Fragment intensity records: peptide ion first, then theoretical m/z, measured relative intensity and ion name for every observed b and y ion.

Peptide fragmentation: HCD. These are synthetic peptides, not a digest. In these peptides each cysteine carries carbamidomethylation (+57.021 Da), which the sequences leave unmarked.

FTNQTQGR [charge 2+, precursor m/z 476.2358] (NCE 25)
175.119|104 (y1), 232.140|125 (y2), 249.123|375 (b2), 352.178|166 (y6++)
360.199|104 (y3), 402.702|104 (y7++), 461.247|312 (y4), 491.225|83 (b4)
589.305|187 (y5), 703.348|999 (y6), 804.396|250 (y7)

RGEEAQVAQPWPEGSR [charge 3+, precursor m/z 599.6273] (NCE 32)
175.119|20 (y1), 272.130|30 (b5++), 273.138|60 (y5++), 319.172|80 (y3)
336.159|150 (b6++), 343.172|10 (b3), 366.177|20 (y6++), 385.693|150 (b7++)
414.704|110 (y7++), 421.212|50 (b8++), 448.215|30 (y4), 472.215|70 (b4)
485.241|30 (b9++), 533.767|30 (b10++), 543.252|130 (b5), 545.268|639 (y5)
671.311|679 (b6), 731.347|100 (y6), 770.379|310 (b7), 828.400|999 (y7)
841.416|260 (b8), 956.458|90 (y8), 969.475|320 (b9), 1027.496|70 (y9)
1126.564|10 (y10), 1252.607|10 (b11)

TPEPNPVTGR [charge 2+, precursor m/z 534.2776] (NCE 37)
175.119|50 (y1), 199.108|360 (b2), 232.140|40 (y2), 265.158|60 (y5++)
322.180|20 (y6++), 328.150|120 (b3), 333.188|90 (y3), 370.706|120 (y7++)
432.257|40 (y4), 483.754|20 (y9++), 529.309|500 (y5), 539.246|10 (b5)
643.352|120 (y6), 740.405|999 (y7), 869.448|160 (y8), 966.500|30 (y9)

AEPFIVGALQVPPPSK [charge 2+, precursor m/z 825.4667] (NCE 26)
147.113|10 (y1), 201.087|30 (b2), 298.140|40 (b3), 331.198|40 (y3)
428.250|130 (y4), 445.208|90 (b4), 525.303|999 (y5), 558.292|210 (b5)
603.366|10 (y12++), 624.372|100 (y6), 657.361|150 (b6), 714.382|40 (b7)
725.427|529 (y14++), 752.430|100 (y7), 785.419|70 (b8), 865.514|130 (y8)
898.503|60 (b9), 936.551|100 (y9), 993.573|589 (y10), 1026.562|50 (b10)
1092.641|460 (y11), 1125.630|130 (b11), 1205.725|120 (y12), 1352.794|20 (y13)
1449.846|30 (y14)

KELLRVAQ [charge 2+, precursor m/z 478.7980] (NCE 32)
147.076|140 (y1), 218.114|50 (y2), 258.145|40 (b2), 320.711|10 (b5++)
370.245|10 (b6++), 371.229|30 (b3), 405.763|40 (b7++), 473.283|100 (y4)
484.313|20 (b4), 586.367|250 (y5), 640.414|30 (b5), 699.451|759 (y6)
739.482|20 (b6), 828.494|999 (y7)